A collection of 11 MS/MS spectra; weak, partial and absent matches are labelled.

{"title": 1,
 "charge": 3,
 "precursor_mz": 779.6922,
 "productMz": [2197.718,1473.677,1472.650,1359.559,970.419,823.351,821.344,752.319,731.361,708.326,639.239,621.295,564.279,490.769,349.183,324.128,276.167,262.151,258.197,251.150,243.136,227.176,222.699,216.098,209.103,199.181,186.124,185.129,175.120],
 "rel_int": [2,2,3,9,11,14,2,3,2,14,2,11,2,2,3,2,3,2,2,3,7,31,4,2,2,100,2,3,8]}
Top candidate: LLEGEDAHLSSSQFS[Formyl]SGSQSSR (85%)
Peak labels: y1 175.120; y2 262.151; y3 349.183; y5 564.279; y6 621.295; y7 708.326; y8 823.351; y9 970.419; y13 1359.559; y14 1472.650; b2 227.176; a2 199.181; internal AH 209.103; internal SQ 216.098; internal LE 243.136; internal HL 251.150; internal DAH 324.128

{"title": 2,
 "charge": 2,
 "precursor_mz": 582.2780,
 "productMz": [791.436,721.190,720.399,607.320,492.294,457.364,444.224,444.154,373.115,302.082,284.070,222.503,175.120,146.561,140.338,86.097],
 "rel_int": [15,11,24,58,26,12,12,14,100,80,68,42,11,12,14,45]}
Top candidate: C[Pyro-carbamidomethyl]SAAALDVFAR (70%)
Peak labels: y1 175.120; y4 492.294; y5 607.320; y6 720.399; y7 791.436; b3 302.082; b4 373.115; b5 444.154; b3-H2O 284.070; imm(L/I) 86.097

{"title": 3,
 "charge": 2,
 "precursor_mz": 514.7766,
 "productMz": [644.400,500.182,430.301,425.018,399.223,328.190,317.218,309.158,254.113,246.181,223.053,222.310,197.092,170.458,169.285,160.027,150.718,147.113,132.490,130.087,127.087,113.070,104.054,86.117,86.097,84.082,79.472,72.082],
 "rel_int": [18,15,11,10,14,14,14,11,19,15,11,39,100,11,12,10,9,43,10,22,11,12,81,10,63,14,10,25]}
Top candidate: VN[Ammonia-loss]GMDVLAVK (75%)
Peak labels: y1 147.113; y2 246.181; y3 317.218; y4 430.301; y6 644.400; b2 197.092; b3 254.113; b5 500.182; y1-NH3 130.087; internal DVL 328.190; internal DVLA 399.223; imm(V) 72.082; imm(K-NH3) 84.082; imm(L/I) 86.097; imm(M) 104.054

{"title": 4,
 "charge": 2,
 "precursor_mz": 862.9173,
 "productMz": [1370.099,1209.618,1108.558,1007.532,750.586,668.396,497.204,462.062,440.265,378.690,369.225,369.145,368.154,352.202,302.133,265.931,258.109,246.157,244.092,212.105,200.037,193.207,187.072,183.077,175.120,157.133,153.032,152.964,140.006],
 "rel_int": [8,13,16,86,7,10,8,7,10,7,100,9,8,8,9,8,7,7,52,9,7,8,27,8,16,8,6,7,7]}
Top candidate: EAGEGATTPNEGGLAPPR with an M+1 precursor (90%)
Peak labels: y1 175.120; y3 369.225; y4 440.265; y10 1007.532; y12 1209.618; b3 258.109; y3-NH3 352.202; b2-H2O 183.077; b4-H2O 369.145; b6-H2O 497.204; internal GE 187.072; internal PN 212.105; internal NE 244.092

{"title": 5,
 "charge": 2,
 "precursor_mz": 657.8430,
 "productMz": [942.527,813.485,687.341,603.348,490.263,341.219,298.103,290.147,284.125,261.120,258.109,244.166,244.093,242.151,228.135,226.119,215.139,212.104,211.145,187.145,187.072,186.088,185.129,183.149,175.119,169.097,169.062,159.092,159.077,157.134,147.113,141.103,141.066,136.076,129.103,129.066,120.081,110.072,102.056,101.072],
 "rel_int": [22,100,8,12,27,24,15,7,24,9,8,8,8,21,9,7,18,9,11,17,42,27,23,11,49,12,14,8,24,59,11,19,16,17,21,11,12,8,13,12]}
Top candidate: GEGQEPLLSIDR with an M+1 precursor (99%)
Peak labels: y1 175.119; y2 290.147; y4 490.263; y5 603.348; y7 813.485; y8 942.527; b2 187.072; b3 244.093; b2-H2O 169.062; a2 159.077; imm(Q) 101.072; imm(E) 102.056

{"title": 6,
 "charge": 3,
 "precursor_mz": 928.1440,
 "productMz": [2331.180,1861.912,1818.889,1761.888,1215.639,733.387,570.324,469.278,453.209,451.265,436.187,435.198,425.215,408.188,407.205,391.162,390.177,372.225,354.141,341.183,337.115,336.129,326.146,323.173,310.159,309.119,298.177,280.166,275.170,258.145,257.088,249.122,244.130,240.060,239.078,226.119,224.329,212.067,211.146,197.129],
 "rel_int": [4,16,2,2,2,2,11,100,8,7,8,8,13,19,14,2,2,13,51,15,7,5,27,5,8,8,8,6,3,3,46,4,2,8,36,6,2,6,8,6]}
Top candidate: [Formyl]-NNPVPISISVDTWDRDIVYTPPQK (30%)
Peak labels: y2 275.170; y3 372.225; y4 469.278; y5 570.324; y6 733.387; b2 257.088; b3 354.141; b4 453.209; y2-NH3 258.145; y4-H2O 451.265; b2-H2O 239.078; b2-NH3 240.060; b3-H2O 336.129; b3-NH3 337.115; b4-H2O 435.198; b4-NH3 436.187; a3 326.146; a4 425.215; internal PV 197.129; internal PI 211.146; internal PQ 226.119; internal PIS-H2O 280.166; internal PIS 298.177; internal PPQ 323.173

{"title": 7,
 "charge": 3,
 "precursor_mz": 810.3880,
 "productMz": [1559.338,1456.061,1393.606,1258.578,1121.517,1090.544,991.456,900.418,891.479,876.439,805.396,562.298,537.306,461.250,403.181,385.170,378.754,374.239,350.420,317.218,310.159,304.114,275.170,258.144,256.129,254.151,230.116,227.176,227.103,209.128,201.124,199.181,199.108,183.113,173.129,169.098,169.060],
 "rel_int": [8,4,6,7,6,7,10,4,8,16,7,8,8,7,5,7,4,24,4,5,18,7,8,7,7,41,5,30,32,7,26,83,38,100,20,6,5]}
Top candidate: LSAPEGTSWLEHDDK[Biotin]YGGLK (40%)
Peak labels: y3 317.218; y4 374.239; y5 537.306; y6 891.479; y8 1121.517; y9 1258.578; b2 201.124; b2-H2O 183.113; b3-H2O 254.151; a2 173.129; internal AP 169.098; internal PE-CO 199.108; internal PE 227.103; internal SAP 256.129; internal SAPE 385.170

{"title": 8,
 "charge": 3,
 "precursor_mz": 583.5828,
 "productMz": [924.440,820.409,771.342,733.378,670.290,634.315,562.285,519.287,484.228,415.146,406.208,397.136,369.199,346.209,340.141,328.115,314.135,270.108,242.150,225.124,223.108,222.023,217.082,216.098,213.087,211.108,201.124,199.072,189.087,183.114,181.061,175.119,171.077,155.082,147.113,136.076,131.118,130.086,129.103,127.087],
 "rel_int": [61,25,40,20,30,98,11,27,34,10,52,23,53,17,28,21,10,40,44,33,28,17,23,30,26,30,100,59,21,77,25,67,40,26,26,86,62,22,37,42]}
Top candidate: EVGPDTSYETGEN[Deamidated]GHR (90%)
Peak labels: y1 175.119; y3 369.199; y4 484.228; y6 670.290; y7 771.342; b2-H2O 211.108; a2 201.124; internal GPD 270.108; internal PDT 314.135; imm(Y) 136.076

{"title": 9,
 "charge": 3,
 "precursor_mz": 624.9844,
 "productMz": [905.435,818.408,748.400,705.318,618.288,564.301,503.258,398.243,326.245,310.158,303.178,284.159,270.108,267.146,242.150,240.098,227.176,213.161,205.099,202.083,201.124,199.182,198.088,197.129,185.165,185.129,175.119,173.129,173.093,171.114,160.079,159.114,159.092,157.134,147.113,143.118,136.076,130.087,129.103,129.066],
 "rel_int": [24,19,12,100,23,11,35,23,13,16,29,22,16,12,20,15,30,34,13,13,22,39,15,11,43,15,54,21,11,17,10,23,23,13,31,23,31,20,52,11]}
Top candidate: [Formyl]-KQISNLQQSISDAEQR (45%); or KQIS[Formyl]NLQQSISDAEQR (10%); or K[Formyl]QISNLQQSISDAEQR (5%)
Same sequence; the site is what is uncertain.
Peak labels, taking the likeliest candidate: y1 175.119; y2 303.178; y4 503.258; y5 618.288; y6 705.318; y7 818.408; y8 905.435; b3 398.243; b2-H2O 267.146; a1 129.103

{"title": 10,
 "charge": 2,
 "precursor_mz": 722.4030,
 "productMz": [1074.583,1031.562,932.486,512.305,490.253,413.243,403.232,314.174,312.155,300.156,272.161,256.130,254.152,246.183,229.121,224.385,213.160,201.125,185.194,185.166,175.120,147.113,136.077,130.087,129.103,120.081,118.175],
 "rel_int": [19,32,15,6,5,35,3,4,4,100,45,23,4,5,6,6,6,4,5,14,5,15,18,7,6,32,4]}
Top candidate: [Formyl]-TGLIVIDTIDEVK (85%)
Peak labels: y1 147.113; y2 246.183; y4 490.253; y8 932.486; y9 1031.562; b3 300.156; b4 413.243; b5 512.305; y1-H2O 129.103; y1-NH3 130.087; a3 272.161; internal IV-CO 185.166; internal ID-CO 201.125; internal IV 213.160; internal ID 229.121

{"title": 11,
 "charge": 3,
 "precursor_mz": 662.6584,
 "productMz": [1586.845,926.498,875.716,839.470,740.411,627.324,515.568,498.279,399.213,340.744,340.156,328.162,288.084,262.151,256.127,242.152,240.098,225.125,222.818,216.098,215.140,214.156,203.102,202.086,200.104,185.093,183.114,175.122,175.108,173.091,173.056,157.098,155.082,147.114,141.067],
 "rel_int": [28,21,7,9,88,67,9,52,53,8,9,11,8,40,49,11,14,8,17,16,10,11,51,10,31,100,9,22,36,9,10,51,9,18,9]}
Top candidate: TTAQQLDGDESVLEVHSR with an M+1 precursor (99%)
Peak labels: y1 175.122; y2 262.151; y3 399.213; y4 498.279; y5 627.324; y6 740.411; y7 839.470; y8 926.498; b2 203.102; b2-H2O 185.093; b3-H2O 256.127; a2 175.108; internal TA-H2O 155.082; internal DG 173.056; internal TA 173.091; internal AQ 200.104; internal QL-CO 214.156; internal QL 242.152; internal DGD 288.084; internal AQQ 328.162

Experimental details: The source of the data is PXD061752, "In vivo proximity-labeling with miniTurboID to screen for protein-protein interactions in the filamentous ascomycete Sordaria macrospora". The sample is from Sordaria macrospora. Mycelium grown 3 days in BMM, biotin pulse; lysis, Strep-Tactin affinity capture of biotinylated proteins, SDS-PAGE, in-gel trypsin digestion, C18 StageTips; nanoLC C18 on Q Exactive HF, data-dependent top10 HCD; MaxQuant LFQ. Proteins were subjected to digestion with trypsin. MS instrument: Q Exactive HF. Multiply charged fragments may be listed at their singly charged m/z, since the data were charge-deconvoluted.